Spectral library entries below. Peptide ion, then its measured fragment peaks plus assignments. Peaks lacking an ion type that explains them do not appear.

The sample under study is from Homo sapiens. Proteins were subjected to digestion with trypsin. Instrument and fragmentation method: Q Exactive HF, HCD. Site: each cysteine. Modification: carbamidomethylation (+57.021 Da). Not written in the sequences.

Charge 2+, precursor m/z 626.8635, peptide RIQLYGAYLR
136.076/53(immonium Y) 158.093/16(y1-NH3+) 175.119/76(y1+) 271.176/15(y2-NH3+)
618.352/100(p-NH3++) 802.456/22(b7+) 965.521/29(b8+) 983.530/14(y8+)
1050.609/20(a9+) 1078.604/18(b9+) 1096.616/17(y9+)
Posterior probability: 99%